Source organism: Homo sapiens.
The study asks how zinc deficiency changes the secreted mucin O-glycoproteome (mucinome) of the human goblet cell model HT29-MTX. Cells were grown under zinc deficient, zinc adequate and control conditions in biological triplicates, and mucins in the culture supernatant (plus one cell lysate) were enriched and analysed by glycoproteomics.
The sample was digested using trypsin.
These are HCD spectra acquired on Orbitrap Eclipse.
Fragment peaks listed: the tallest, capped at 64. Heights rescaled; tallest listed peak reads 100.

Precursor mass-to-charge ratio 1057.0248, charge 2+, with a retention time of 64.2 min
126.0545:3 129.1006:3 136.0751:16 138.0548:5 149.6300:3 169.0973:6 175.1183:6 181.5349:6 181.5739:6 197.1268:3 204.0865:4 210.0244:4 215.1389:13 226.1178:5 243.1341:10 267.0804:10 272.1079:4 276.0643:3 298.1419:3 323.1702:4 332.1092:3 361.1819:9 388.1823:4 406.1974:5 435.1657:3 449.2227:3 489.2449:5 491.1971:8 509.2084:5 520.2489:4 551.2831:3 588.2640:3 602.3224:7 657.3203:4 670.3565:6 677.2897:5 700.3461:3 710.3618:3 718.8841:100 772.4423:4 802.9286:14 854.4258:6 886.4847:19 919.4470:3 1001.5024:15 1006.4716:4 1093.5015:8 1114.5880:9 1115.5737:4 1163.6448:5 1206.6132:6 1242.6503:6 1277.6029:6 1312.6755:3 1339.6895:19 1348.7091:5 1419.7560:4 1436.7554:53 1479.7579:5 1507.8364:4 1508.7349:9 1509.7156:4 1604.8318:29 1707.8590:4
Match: EIYCPAPPQIDNGIIQGER (99%)
Modifications: none
Formula: C92H145N25O30S
Calculated monoisotopic mass: 2112.0310 Da
Mass error: +1.9 ppm
Protein match: Complement decay-accelerating factor (CD55, P08174)
Protein's organism: Homo sapiens
Precursor neutral mass: 2112.035 Da
Residues whose order the peaks leave open: E1-I2, P5-A6, G13-I14, G17-E18
Ion assignments: 175.1183 (y1) | 361.1819 (y3) | 489.2449 (y4) | 602.3224 (y5) | 772.4423 (y7) | 886.4847 (y8) | 1001.5024 (y9) | 1114.5880 (y10) | 1242.6503 (y11) | 1339.6895 (y12) | 670.3565 (y12++) | 1436.7554 (y13) | 718.8841 (y13++) | 1604.8318 (y15) | 802.9286 (y15++) | 1707.8590 (y16) | 854.4258 (y16++) | 243.1341 (b2) | 406.1974 (b3) | 509.2084 (b4) | 677.2897 (b6) | 710.3618 (y13-NH3++) | 388.1823 (b3-H2O) | 491.1971 (b4-H2O) | 215.1389 (a2) | 169.0973 (internal PA) | 226.1178 (internal PQ) | 267.0804 (internal YC) | 272.1079 (internal CPA) | 323.1702 (internal PPQ) | 551.2831 (internal PPQID) | 136.0751 (immonium Y)